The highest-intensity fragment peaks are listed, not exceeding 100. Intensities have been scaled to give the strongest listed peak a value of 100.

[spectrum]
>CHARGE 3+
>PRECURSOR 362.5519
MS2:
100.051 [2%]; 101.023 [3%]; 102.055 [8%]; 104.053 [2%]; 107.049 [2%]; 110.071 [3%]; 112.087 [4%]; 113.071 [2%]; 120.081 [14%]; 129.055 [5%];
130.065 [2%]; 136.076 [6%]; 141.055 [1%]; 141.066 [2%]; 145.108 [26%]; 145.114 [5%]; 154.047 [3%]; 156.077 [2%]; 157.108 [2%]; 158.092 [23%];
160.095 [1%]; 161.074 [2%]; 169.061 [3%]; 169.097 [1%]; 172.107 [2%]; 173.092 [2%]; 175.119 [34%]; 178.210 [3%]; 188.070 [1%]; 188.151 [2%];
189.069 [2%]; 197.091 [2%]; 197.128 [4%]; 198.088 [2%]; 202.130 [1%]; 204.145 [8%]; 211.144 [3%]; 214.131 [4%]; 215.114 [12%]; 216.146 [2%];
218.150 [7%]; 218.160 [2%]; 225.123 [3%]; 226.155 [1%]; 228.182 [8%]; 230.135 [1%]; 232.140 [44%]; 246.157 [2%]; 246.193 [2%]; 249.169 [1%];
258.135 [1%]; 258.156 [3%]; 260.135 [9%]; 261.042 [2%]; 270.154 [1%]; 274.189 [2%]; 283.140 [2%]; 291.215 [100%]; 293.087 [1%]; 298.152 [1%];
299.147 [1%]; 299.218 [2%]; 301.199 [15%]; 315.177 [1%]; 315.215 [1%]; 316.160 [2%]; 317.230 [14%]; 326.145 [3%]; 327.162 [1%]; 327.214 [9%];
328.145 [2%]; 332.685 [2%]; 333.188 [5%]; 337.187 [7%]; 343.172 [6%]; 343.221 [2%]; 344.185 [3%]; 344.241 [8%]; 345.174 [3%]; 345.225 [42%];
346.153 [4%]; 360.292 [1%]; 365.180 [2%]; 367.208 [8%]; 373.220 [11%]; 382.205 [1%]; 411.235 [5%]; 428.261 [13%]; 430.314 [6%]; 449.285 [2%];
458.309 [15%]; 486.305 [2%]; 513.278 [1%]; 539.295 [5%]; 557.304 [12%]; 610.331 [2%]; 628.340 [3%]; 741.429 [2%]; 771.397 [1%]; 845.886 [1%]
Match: [iTRAQ4plex]-SILAELT[Dehydrated]GR - less likely
Neutral mass: 1084.634 Da
What each peak is: 175.119 is y(1) +R, 315.177 is y(3) +T[Dehydrated]G, 158.092 is y(3)^2, 428.261 is y(4) +L, 557.304 is y(5) +E, 628.340 is y(6) +A, 741.429 is y(7) +L, 232.140 is b(1) +[iTRAQ4plex]-S, 345.225 is b(2) +I, 458.309 is b(3) +L, 157.108 is y(1)-H2O, 214.131 is y(2)-H2O, 215.114 is y(2)-NH3, 298.152 is y(3)-NH3, 411.235 is y(4)-NH3, 539.295 is y(5)-H2O, 610.331 is y(6)-H2O, 327.214 is b(2)-H2O, 204.145 is a(1), 317.230 is a(2), 430.314 is a(3), 113.071 is T[Dehydrated]G-CO internal, 141.066 is T[Dehydrated]G internal, 197.128 is LT[Dehydrated] internal, 102.055 is immonium E, 112.087 is immonium R-NH3, 145.108 is cleaved tag

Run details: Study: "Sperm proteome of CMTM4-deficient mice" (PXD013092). The sample derives from Mus musculus. The peptides result from digestion with trypsin. Instrument = Q Exactive.